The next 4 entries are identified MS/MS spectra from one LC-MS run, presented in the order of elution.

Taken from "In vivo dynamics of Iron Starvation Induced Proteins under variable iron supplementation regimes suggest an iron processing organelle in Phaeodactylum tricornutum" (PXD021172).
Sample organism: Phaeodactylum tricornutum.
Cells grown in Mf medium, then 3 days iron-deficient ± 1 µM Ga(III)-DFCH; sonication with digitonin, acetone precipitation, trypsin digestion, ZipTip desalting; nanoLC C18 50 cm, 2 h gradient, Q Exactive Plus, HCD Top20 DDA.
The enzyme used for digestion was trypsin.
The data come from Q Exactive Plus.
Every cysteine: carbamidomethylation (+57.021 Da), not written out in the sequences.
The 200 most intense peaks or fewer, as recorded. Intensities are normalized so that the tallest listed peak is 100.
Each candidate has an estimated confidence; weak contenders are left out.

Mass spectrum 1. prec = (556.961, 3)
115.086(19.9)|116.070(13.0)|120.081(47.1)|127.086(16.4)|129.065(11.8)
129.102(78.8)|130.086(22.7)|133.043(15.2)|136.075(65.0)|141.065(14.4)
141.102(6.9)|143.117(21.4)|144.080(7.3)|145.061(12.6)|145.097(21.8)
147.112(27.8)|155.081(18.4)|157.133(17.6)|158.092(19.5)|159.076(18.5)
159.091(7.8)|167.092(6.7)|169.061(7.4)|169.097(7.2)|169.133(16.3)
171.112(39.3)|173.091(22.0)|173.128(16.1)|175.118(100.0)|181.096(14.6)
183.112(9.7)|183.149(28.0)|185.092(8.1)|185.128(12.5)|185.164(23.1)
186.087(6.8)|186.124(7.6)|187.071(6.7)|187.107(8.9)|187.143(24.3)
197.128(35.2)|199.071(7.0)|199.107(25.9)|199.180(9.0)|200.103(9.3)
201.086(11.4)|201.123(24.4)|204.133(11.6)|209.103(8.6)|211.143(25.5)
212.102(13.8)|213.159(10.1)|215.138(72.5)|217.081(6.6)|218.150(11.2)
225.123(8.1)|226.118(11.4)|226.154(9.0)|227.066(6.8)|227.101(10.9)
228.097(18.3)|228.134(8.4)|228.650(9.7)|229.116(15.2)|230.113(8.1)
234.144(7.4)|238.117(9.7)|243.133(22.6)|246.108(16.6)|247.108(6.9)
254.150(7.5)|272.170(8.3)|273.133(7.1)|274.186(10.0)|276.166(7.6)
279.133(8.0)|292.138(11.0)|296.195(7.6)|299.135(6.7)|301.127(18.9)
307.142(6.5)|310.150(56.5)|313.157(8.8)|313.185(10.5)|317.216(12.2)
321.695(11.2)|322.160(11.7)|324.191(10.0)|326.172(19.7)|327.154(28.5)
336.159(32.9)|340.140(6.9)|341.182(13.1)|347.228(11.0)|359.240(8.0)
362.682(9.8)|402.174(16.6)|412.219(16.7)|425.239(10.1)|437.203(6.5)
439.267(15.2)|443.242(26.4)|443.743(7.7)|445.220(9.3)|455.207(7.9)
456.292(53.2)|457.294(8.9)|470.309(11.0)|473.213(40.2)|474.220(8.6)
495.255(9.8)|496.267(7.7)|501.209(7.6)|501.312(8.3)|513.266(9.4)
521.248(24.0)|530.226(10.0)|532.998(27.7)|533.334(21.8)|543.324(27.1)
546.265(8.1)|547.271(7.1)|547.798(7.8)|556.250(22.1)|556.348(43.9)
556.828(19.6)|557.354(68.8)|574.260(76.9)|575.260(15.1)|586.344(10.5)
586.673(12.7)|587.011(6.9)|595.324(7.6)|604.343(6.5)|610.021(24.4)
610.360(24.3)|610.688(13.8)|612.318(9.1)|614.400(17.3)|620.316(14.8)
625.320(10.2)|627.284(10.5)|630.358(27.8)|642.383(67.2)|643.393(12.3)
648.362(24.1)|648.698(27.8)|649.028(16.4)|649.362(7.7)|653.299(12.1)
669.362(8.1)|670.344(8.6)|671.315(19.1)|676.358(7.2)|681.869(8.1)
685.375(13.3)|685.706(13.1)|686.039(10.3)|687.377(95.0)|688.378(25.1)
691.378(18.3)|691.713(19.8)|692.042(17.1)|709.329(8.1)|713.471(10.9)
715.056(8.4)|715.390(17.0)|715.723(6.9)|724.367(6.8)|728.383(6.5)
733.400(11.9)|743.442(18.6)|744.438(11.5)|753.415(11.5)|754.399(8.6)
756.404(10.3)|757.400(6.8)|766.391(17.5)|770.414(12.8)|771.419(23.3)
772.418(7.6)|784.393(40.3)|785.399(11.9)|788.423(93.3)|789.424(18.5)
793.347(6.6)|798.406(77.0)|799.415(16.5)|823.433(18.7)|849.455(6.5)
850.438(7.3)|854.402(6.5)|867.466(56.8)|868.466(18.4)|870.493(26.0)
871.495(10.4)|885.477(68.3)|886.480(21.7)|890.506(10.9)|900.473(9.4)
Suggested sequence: TAHYTPLPTGSSPLAR (99%)
Matched intensity: 43%; Bond coverage: 13 of 15; Organism: Phaeodactylum tricornutum; Order not shown by the fragments: T1-A2, L14-A15
Interpreted peaks:
- 136.075: imm(Y)
- 141.065: internal TG-H2O
- 145.061: internal GS
- 145.097: a2
- 155.081: b2-H2O
- 157.133: internal LA-CO
- 158.092: y1-NH3
- 159.076: internal TG
- 171.112: internal TP-CO
- 173.091: b2
- 175.118: y1
- 181.096: internal TP-H2O
- 183.149: internal PL-CO
- 185.092: internal SP
- 185.128: internal LA
- 199.107: internal TP
- 209.103: internal AH
- 211.143: internal PL
- 228.097: internal TGS-H2O
- 228.650: y4++
- 246.108: internal TGS
- 273.133: internal HY-CO
- 292.138: b3-H2O
- 301.127: internal HY
- 310.150: b3
- 327.154: b6-H2O++
- 336.159: b6++
- 359.240: y3
- 402.174: internal HYT
- 439.267: y4-NH3
- 443.242: y9++
- 443.743: y9++ 13C
- 445.220: a4
- 455.207: b4-H2O
- 456.292: y4
- 457.294: y4 13C
- 473.213: b4
- 474.220: b4 13C
- 543.324: y5
- 546.265: a5
- 574.260: b5
- 575.260: b5 13C
- 630.358: y6
- 653.299: b6-H2O
- 669.362: y7-H2O
- 670.344: y7-NH3
- 671.315: b6
- 687.377: y7
- 688.378: y7 13C
- 756.404: a7
- 766.391: b7-H2O
- 770.414: y8-H2O
- 784.393: b7
- 785.399: b7 13C
- 788.423: y8
- 789.424: y8 13C
- 867.466: y9-H2O
- 868.466: y9-H2O 13C
- 885.477: y9
- 886.480: y9 13C

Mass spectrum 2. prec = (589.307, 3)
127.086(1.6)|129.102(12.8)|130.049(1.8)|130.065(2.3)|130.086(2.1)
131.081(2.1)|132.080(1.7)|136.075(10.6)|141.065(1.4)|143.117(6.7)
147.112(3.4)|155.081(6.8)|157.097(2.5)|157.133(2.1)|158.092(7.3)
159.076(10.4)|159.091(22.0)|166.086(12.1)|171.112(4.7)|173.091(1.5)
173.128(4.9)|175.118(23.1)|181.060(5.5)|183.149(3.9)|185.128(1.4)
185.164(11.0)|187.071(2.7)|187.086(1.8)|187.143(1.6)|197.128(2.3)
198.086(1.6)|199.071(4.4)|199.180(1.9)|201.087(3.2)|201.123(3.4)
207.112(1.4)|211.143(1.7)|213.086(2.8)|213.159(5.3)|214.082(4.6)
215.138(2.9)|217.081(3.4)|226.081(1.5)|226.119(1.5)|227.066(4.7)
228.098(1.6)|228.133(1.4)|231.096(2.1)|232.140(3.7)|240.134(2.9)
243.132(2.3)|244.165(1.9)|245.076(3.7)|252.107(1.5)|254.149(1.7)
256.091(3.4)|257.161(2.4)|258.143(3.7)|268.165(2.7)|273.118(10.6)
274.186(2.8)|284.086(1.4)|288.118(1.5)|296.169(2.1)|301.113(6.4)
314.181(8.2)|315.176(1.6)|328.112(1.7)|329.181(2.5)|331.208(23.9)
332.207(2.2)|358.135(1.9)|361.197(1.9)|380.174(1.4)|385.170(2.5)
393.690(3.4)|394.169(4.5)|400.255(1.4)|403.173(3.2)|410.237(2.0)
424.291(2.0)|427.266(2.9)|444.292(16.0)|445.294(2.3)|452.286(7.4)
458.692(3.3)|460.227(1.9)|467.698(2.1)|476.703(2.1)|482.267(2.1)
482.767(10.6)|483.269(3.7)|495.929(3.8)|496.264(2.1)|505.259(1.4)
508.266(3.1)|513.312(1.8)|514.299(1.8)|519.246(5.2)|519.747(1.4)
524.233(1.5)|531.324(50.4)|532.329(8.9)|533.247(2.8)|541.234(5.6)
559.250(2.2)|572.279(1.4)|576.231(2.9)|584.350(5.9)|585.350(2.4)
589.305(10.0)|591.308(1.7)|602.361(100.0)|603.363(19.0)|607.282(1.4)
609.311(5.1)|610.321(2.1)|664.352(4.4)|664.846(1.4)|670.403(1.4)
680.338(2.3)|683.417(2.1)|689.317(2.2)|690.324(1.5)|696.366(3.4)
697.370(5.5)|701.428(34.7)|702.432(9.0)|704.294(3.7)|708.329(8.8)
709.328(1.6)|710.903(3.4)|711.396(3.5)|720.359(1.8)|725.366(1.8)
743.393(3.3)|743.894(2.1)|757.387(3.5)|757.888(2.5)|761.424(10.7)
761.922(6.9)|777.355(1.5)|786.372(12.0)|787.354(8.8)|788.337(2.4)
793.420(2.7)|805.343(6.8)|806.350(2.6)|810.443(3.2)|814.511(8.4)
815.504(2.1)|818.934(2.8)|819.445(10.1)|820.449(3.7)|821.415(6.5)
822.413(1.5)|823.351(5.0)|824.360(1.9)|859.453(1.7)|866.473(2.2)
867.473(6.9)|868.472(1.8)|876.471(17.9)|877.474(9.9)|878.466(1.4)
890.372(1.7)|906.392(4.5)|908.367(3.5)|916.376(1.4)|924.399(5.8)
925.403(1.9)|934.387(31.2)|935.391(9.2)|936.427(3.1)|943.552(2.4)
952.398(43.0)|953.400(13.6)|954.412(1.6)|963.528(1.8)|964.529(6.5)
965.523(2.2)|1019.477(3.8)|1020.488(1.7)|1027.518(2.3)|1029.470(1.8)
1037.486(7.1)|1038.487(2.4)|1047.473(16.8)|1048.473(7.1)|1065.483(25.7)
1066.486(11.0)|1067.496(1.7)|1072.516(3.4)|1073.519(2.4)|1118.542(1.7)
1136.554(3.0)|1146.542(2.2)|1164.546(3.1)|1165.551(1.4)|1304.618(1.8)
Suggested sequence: EDTGRYTELVASLGVR (99%)
Matched intensity: 63%; Bond coverage: 13 of 15; Organism: Phaeodactylum tricornutum; Order not shown by the fragments: G4-R5, Y6-T7
Interpreted peaks:
- 129.102: internal GV-CO
- 131.081: internal TG-CO
- 136.075: imm(Y)
- 141.065: internal TG-H2O
- 143.117: internal VA-CO
- 157.097: internal GV
- 158.092: y1-NH3
- 159.076: internal TG
- 171.112: internal VA
- 173.128: internal SL-CO
- 175.118: y1
- 185.164: internal LV-CO
- 201.123: internal SL
- 213.086: internal TE-H2O
- 213.159: internal LV
- 215.138: internal EL-CO
- 217.081: a2
- 227.066: b2-H2O
- 231.096: internal TE
- 240.134: internal VAS-H2O
- 243.132: internal EL
- 245.076: b2
- 257.161: y2-NH3
- 258.143: internal VAS
- 274.186: y2
- 314.181: y3-NH3
- 315.176: internal TGR
- 328.112: b3-H2O
- 329.181: internal ASLG
- 331.208: y3
- 403.173: b7-H2O++
- 427.266: y4-NH3
- 444.292: y4
- 445.294: y4 13C
- 467.698: b8-H2O++
- 476.703: b8++
- 513.312: y5-H2O
- 514.299: y5-NH3
- 531.324: y5
- 532.329: y5 13C
- 533.247: b9++
- 541.234: b5-H2O
- 559.250: b5
- 584.350: y6-H2O
- 585.350: y6-H2O 13C
- 589.305: parent+++
- 602.361: y6
- 603.363: y6 13C
- 683.417: y7-H2O
- 701.428: y7
- 702.432: y7 13C
- 704.294: b6-H2O
- 710.903: y13++
- 761.424: y14++
- 761.922: y14++ 13C
- 805.343: b7-H2O
- 806.350: b7-H2O 13C
- 814.511: y8
- 818.934: y15++
- 823.351: b7
- 824.360: b7 13C
- 924.399: a8
- 925.403: a8 13C
- 934.387: b8-H2O
- 935.391: b8-H2O 13C
- 943.552: y9
- 952.398: b8
- 953.400: b8 13C
- 954.412: b8 13C2
- 1037.486: a9
- 1038.487: a9 13C
- 1047.473: b9-H2O
- 1048.473: b9-H2O 13C
- 1065.483: b9
- 1066.486: b9 13C
- 1067.496: b9 13C2
- 1136.554: a10
- 1146.542: b10-H2O
- 1164.546: b10
- 1165.551: b10 13C
- 1304.618: b12-H2O

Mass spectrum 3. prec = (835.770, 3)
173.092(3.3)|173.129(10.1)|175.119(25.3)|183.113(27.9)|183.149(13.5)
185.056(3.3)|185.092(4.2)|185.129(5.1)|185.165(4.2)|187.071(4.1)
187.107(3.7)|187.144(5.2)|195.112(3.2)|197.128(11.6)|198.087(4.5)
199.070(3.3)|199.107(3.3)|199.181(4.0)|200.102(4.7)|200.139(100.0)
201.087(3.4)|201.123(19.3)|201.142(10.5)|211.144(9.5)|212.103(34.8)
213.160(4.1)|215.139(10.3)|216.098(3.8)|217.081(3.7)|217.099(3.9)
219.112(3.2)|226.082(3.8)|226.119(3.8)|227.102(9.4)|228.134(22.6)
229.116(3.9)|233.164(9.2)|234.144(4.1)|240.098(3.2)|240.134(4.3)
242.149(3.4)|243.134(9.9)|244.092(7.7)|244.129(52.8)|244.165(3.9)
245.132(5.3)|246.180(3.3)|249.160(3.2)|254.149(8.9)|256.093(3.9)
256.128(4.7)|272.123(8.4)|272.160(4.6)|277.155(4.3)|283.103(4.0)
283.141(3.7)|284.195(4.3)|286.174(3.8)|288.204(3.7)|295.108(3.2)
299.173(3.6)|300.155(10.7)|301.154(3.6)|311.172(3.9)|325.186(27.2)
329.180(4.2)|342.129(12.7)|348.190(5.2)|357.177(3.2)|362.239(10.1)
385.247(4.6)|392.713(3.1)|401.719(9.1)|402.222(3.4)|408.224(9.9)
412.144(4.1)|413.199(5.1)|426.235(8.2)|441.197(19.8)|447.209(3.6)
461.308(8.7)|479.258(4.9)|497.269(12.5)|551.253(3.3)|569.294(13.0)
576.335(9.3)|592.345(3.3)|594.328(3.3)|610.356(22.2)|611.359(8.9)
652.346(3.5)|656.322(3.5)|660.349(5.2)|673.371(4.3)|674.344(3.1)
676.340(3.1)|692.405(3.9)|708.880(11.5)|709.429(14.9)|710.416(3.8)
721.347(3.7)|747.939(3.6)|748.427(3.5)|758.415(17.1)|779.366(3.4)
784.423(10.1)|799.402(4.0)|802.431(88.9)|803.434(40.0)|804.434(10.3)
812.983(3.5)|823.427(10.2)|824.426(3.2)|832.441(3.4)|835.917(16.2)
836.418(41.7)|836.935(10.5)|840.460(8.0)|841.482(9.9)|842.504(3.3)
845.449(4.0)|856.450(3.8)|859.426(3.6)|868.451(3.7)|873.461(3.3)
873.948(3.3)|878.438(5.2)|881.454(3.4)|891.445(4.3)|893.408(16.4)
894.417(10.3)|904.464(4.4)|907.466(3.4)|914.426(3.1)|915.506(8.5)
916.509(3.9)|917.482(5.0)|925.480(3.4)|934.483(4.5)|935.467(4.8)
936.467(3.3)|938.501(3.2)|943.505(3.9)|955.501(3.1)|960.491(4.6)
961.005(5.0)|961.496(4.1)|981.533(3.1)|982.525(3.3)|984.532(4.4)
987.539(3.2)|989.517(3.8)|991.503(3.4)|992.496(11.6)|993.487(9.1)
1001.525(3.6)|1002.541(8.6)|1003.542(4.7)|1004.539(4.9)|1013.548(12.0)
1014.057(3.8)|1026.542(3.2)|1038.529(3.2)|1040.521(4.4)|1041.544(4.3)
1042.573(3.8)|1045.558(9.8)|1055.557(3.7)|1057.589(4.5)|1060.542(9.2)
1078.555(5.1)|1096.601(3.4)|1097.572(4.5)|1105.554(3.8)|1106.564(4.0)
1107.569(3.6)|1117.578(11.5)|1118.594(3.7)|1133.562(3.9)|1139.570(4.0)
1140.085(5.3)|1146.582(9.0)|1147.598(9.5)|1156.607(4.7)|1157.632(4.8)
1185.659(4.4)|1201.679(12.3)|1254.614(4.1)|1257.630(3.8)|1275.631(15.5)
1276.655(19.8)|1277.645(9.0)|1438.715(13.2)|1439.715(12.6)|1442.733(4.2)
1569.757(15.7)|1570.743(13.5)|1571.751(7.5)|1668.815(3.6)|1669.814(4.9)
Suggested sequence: NLPNLTALVMYGTDSIPEDVKSK (99%)
Matched intensity: 37%; Bond coverage: 15 of 22; Organism: Phaeodactylum tricornutum; Order not shown by the fragments: N1-L2, N4-A7, G12-T13, P17-E18, S22-K23
Interpreted peaks:
- 200.139: a2
- 201.142: a2 13C
- 228.134: b2
- 234.144: y2
- 284.195: internal ALV
- 286.174: internal LTA
- 311.172: internal NLT-H2O
- 325.186: b3
- 329.180: internal NLT
- 342.129: internal PED
- 362.239: y3
- 385.247: internal TALV
- 392.713: y7-H2O++
- 401.719: y7++
- 402.222: y7++ 13C
- 426.235: internal PNLT
- 441.197: internal PEDV
- 461.308: y4
- 497.269: internal PNLTA
- 569.294: internal PEDVK
- 576.335: y5
- 610.356: internal PNLTAL
- 611.359: internal PNLTAL 13C
- 656.322: internal PEDVKS
- 784.423: y7-H2O
- 802.431: y7
- 803.434: y7 13C
- 804.434: y7 13C2
- 891.445: y16++
- 915.506: y8
- 916.509: y8 13C
- 984.532: y9-H2O
- 1002.541: y9
- 1003.542: y9 13C
- 1004.539: y9 13C2
- 1117.578: y10
- 1139.570: y21++
- 1257.630: y12-H2O
- 1275.631: y12
- 1438.715: y13
- 1439.715: y13 13C
- 1569.757: y14
- 1668.815: y15
- 1669.814: y15 13C

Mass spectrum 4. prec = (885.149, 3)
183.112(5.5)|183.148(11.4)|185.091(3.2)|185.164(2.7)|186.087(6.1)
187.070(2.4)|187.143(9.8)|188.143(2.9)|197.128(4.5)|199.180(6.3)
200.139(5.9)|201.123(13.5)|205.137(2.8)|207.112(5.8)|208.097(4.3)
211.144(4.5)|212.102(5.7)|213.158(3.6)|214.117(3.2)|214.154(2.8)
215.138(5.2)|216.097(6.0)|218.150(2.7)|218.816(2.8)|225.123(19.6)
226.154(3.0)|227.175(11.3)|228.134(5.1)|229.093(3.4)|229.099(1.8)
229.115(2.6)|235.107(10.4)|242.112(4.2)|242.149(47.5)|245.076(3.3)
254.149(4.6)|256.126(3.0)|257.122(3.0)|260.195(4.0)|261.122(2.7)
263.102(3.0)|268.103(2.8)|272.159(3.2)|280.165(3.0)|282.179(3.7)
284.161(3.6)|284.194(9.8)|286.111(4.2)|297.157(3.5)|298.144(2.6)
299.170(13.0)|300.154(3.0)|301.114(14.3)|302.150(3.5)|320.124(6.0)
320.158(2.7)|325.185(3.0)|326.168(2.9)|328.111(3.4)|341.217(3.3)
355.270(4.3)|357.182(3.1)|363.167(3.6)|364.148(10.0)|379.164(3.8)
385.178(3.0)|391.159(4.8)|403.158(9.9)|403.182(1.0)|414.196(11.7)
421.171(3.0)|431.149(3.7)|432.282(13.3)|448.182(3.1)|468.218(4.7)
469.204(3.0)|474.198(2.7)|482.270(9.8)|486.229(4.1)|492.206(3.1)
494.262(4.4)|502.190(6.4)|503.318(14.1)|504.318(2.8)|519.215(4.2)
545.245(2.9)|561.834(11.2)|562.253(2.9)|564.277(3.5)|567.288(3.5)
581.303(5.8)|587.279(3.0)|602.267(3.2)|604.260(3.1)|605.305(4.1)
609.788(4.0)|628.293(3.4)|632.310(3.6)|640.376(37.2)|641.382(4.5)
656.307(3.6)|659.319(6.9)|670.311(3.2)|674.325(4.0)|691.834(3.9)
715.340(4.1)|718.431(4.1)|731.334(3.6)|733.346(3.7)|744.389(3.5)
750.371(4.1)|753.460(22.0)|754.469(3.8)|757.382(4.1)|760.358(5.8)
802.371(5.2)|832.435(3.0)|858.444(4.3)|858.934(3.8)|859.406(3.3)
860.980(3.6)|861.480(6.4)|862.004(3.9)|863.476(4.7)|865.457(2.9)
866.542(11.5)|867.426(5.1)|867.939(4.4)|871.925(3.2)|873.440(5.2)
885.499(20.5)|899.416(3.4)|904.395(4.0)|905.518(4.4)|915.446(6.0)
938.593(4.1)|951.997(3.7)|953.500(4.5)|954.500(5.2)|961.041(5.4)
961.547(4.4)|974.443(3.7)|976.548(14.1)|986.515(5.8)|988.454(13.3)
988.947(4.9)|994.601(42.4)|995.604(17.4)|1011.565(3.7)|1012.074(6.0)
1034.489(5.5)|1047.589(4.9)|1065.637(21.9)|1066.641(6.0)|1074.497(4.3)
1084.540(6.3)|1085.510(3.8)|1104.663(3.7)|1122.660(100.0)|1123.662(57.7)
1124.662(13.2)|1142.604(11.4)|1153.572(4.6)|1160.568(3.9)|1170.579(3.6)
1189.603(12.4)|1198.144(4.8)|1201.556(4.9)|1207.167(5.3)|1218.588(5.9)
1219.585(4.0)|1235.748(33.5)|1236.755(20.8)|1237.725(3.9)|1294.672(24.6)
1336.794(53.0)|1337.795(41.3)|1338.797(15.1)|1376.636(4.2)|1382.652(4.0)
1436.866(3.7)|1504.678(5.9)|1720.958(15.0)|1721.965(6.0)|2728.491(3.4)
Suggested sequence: IQGDFATSIGNNVTIGAGALIHAATLK (99%)
Matched intensity: 60%; Bond coverage: 18 of 26; Organism: Phaeodactylum tricornutum; Order not shown by the fragments: I1-Q2, F5-A6, S8-I9, G10-N12, G18-A19, A24-T25, L26-K27
Interpreted peaks:
- 183.112: internal SI-H2O
- 186.087: internal QG
- 187.143: internal TI-CO
- 197.128: internal TI-H2O
- 199.180: internal LI-CO
- 201.123: internal SI
- 214.117: internal NV
- 214.154: a2
- 215.138: internal TI
- 225.123: b2-NH3
- 227.175: internal LI
- 229.093: internal NN
- 235.107: internal DF-CO
- 242.149: b2
- 254.149: internal TIG-H2O
- 257.122: internal GAGA
- 260.195: y2
- 263.102: internal DF
- 272.159: internal TIG
- 286.111: internal GNN
- 299.170: b3
- 301.114: internal QGD
- 302.150: internal FAT-H2O
- 320.124: internal GDF
- 320.158: internal FAT
- 391.159: internal GDFA
- 414.196: b4
- 432.282: y4
- 448.182: internal QGDF
- 503.318: y5
- 504.318: y5 13C
- 561.834: y12++
- 632.310: b6
- 640.376: y6
- 641.382: y6 13C
- 715.340: b7-H2O
- 718.431: y15++
- 733.346: b7
- 753.460: y7
- 754.469: y7 13C
- 802.371: b8-H2O
- 860.980: y18++
- 861.480: y18++ 13C
- 866.542: y8
- 915.446: b9-H2O
- 961.041: y20++
- 961.547: y20++ 13C
- 994.601: y10
- 995.604: y10 13C
- 1011.565: y21++
- 1012.074: y21++ 13C
- 1065.637: y11
- 1066.641: y11 13C
- 1122.660: y12
- 1123.662: y12 13C
- 1124.662: y12 13C2
- 1198.144: y25-NH3++
- 1201.556: b12-NH3
- 1235.748: y13
- 1236.755: y13 13C
- 1336.794: y14
- 1337.795: y14 13C
- 1338.797: y14 13C2
- 1720.958: y18
- 1721.965: y18 13C